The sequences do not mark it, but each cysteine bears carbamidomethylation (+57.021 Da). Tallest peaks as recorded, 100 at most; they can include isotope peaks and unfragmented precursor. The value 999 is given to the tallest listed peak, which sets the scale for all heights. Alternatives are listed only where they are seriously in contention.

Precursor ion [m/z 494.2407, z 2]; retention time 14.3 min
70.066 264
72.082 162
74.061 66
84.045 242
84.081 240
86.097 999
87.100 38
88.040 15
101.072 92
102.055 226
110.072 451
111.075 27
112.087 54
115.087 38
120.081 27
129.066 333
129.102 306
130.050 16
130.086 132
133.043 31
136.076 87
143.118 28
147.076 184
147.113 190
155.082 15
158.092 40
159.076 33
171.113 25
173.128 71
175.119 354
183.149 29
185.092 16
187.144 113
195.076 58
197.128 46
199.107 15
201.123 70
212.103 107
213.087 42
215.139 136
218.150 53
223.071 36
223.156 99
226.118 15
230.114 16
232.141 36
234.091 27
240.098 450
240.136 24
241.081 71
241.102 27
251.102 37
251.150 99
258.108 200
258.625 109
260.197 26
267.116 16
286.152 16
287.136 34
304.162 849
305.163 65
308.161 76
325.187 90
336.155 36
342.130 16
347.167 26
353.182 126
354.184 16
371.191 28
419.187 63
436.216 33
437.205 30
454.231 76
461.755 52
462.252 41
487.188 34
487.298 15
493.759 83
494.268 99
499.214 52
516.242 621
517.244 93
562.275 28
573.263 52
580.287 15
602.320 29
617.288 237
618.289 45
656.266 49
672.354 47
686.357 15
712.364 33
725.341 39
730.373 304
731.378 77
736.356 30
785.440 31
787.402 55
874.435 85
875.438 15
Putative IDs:
1. EQLTPDER	secure, 99%
Theoretical neutral mass: 986.4669 Da | Precursor error: -0.0 ppm | Cleavages seen: 6 of 7 | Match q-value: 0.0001 | Organism: Myxococcus xanthus | Precursor neutral mass: 986.467 Da
Fragment matches: 70.066 (immonium P); 74.061 (immonium T); 84.045 (immonium E-H2O); 86.097 (immonium L/I); 87.100 (immonium L/I isotope); 88.040 (immonium D); 101.072 (immonium Q); 102.055 (a1); 112.087 (immonium R-NH3); 158.092 (y1-NH3); 171.113 (TP-CO internal); 175.119 (y1); 185.092 (PD-CO internal); 187.144 (LT-CO internal); 197.128 (LT-H2O internal); 199.107 (TP internal); 213.087 (PD internal); 215.139 (LT internal); 230.114 (a2); 240.098 (b2-H2O); 241.081 (b2-NH3); 241.102 (b2-H2O isotope); 258.108 (b2); 258.625 (y4^2+); 286.152 (y2-H2O); 287.136 (y2-NH3); 304.162 (y2); 305.163 (y2 isotope); 342.130 (PDE internal); 353.182 (b3-H2O); 354.184 (b3-H2O isotope); 371.191 (b3); 419.187 (y3); 454.231 (b4-H2O); 499.214 (y4-NH3); 516.242 (y4); 517.244 (y4 isotope); 617.288 (y5); 618.289 (y5 isotope); 712.364 (y6-H2O); 730.373 (y6); 731.378 (y6 isotope)

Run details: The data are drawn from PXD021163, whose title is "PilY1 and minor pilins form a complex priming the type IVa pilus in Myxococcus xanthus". The sample is from Myxococcus xanthus DK 1622. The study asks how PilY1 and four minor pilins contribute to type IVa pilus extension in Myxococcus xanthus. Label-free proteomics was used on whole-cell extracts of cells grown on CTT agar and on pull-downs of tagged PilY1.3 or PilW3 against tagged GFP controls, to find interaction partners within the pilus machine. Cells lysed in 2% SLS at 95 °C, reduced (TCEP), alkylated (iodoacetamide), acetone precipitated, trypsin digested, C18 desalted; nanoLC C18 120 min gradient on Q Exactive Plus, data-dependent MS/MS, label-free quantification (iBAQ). Experimental condition: strain: DK1622 derivative. The digest was prepared with trypsin.